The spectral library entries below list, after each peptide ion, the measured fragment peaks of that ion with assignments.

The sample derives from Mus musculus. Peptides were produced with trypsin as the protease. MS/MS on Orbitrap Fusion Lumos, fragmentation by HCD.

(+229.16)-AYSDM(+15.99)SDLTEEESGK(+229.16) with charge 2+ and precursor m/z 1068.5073
mz:173.149 ab:3
mz:178.202 ab:23
mz:186.153 ab:2
mz:188.159 ab:3
mz:230.170 ab:39 [whole tag]
mz:273.213 ab:14 [a1]
mz:301.207 ab:23 [b1]
mz:376.276 ab:7 [y1]
mz:433.298 ab:13 [y2]
mz:436.276 ab:13 [a2]
mz:445.949 ab:6
mz:446.284 ab:3
mz:464.271 ab:16 [b2]
mz:520.330 ab:21 [y3]
mz:523.308 ab:3 [a3]
mz:551.303 ab:8 [b3]
mz:594.345 ab:4
mz:617.810 ab:6
mz:618.061 ab:3
mz:631.362 ab:3 [y4-H2O]
mz:638.335 ab:14 [a4]
mz:649.372 ab:12 [y4]
mz:666.330 ab:39 [b4]
mz:749.366 ab:5 [b5-CH4SO]
mz:760.404 ab:3 [y5-H2O]
mz:778.415 ab:13 [y5]
mz:782.388 ab:4
mz:808.402 ab:2
mz:823.744 ab:3
mz:836.400 ab:3 [b6-CH4SO]
mz:879.442 ab:2
mz:907.457 ab:14 [y6]
mz:951.426 ab:34 [b7-CH4SO]
mz:1008.504 ab:20 [y7]
mz:1014.495 ab:6
mz:1015.423 ab:5 [b7]
mz:1027.502 ab:12
mz:1036.507 ab:100 [precursor-CH4SO(2+)]
mz:1060.995 ab:5
mz:1062.516 ab:8
mz:1064.509 ab:9 [b8-CH4SO]
mz:1103.577 ab:3 [y8-H2O]
mz:1121.588 ab:21 [y8]
mz:1147.550 ab:4
mz:1165.558 ab:6 [b9-CH4SO]
mz:1236.616 ab:11 [y9]
mz:1294.600 ab:7 [b10-CH4SO]
mz:1323.648 ab:12 [y10]
mz:1331.614 ab:6
mz:1395.646 ab:3
mz:1406.684 ab:20 [y11-CH4SO]
mz:1423.642 ab:8 [b11-CH4SO]
mz:1521.713 ab:5 [y12-CH4SO]
mz:1552.682 ab:6 [b12-CH4SO]
mz:1608.743 ab:8 [y13-CH4SO]
mz:1639.720 ab:2 [b13-CH4SO]
mz:1771.806 ab:7 [y14-CH4SO]
mz:1842.845 ab:5
mz:1896.864 ab:2
mz:1899.870 ab:4
mz:1913.878 ab:5
mz:1914.876 ab:9
mz:1916.888 ab:7
mz:1917.883 ab:12
Confidence in the match: near certain

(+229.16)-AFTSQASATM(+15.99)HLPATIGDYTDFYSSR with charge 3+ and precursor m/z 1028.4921
mz:169.097 ab:4 [PA internal]
mz:175.119 ab:5 [y1]
mz:178.200 ab:4
mz:193.108 ab:6
mz:223.155 ab:8
mz:230.170 ab:8 [whole tag]
mz:242.113 ab:7
mz:252.134 ab:4 [PAT-H2O internal]
mz:257.107 ab:6
mz:270.145 ab:6 [PAT internal]
mz:301.207 ab:9 [b1]
mz:373.706 ab:9
mz:382.711 ab:6
mz:418.230 ab:14
mz:448.276 ab:11 [b2]
mz:452.740 ab:14
mz:461.746 ab:9
mz:488.259 ab:13
mz:512.247 ab:4 [y4]
mz:529.778 ab:5
mz:538.783 ab:13
mz:547.788 ab:8
mz:549.324 ab:16 [b3]
mz:580.302 ab:4
mz:618.345 ab:5 [b4-H2O]
mz:636.355 ab:14 [b4]
mz:643.839 ab:17
mz:657.836 ab:11
mz:659.315 ab:60 [y5]
mz:675.838 ab:10
mz:689.835 ab:9 [b11(2+)]
mz:700.381 ab:6
mz:736.420 ab:7 [a5]
mz:746.403 ab:5 [b5-H2O]
mz:764.414 ab:38 [b5]
mz:774.342 ab:6 [y6]
mz:835.452 ab:45 [b6]
mz:875.390 ab:4 [y7]
mz:894.488 ab:5 [a7]
mz:904.473 ab:10 [b7-H2O]
mz:922.483 ab:34 [b7]
mz:965.526 ab:4 [a8]
mz:975.510 ab:11 [b8-H2O]
mz:993.521 ab:33 [b8]
mz:1038.453 ab:48 [y8]
mz:1050.545 ab:8
mz:1066.573 ab:5 [a9]
mz:1076.558 ab:18 [b9-H2O]
mz:1094.569 ab:46 [b9]
mz:1133.579 ab:5
mz:1153.481 ab:5 [y9]
mz:1159.595 ab:14
mz:1177.606 ab:29 [b10-CH4SO]
mz:1210.502 ab:23 [y10]
mz:1223.594 ab:11 [b10-H2O]
mz:1241.604 ab:22 [b10]
mz:1323.586 ab:9 [y11]
mz:1424.634 ab:10 [y12]
mz:1495.671 ab:7 [y13]
mz:1548.699 ab:6
mz:1574.714 ab:9 [y14-H2O]
mz:1575.712 ab:12 [y14-H2O 13C]
mz:1592.724 ab:100 [y14]
mz:1705.807 ab:7 [y15]
Confidence in the match: near certain

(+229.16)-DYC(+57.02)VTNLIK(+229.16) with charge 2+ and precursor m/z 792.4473
mz:120.081 ab:14
mz:136.076 ab:11 [imm(Y)]
mz:158.092 ab:5
mz:173.150 ab:6
mz:175.119 ab:21
mz:178.201 ab:84
mz:178.208 ab:5
mz:183.113 ab:4 [VT-H2O internal]
mz:186.153 ab:5
mz:188.160 ab:7
mz:201.123 ab:4 [VT internal]
mz:216.098 ab:7 [TN internal]
mz:230.170 ab:91 [whole tag]
mz:248.181 ab:6
mz:273.213 ab:16
mz:329.182 ab:5 [TNL internal]
mz:341.194 ab:6
mz:342.178 ab:11
mz:345.197 ab:53 [b1]
mz:359.204 ab:64
mz:376.276 ab:100 [y1]
mz:425.702 ab:4
mz:471.313 ab:4
mz:473.327 ab:5
mz:480.266 ab:16 [a2]
mz:489.360 ab:29 [y2]
mz:508.260 ab:20 [b2]
mz:577.282 ab:11
mz:589.360 ab:25
mz:602.444 ab:18 [y3]
mz:640.295 ab:29 [a3]
mz:656.911 ab:6
mz:668.291 ab:75 [b3]
mz:676.349 ab:5
mz:716.486 ab:19 [y4]
mz:739.364 ab:26 [a4]
mz:746.943 ab:4
mz:767.359 ab:35 [b4]
mz:783.933 ab:15 [precursor-NH3(2+)]
mz:817.534 ab:42 [y5]
mz:824.380 ab:6
mz:840.411 ab:4 [a5]
mz:850.396 ab:13 [b5-H2O]
mz:868.406 ab:33 [b5]
mz:916.602 ab:12 [y6]
mz:954.454 ab:13 [a6]
mz:964.438 ab:10 [b6-H2O]
mz:982.448 ab:87 [b6]
mz:1023.594 ab:6
mz:1067.538 ab:15 [a7]
mz:1076.632 ab:17 [y7]
mz:1095.532 ab:59 [b7]
mz:1180.623 ab:4 [a8]
mz:1208.616 ab:28 [b8]
mz:1226.629 ab:4
mz:1239.695 ab:13 [y8]
mz:1354.720 ab:10
mz:1408.733 ab:4
mz:1409.729 ab:7
mz:1411.745 ab:6
mz:1412.739 ab:7
mz:1425.757 ab:10
mz:1426.755 ab:30
mz:1429.765 ab:50
Confidence in the match: near certain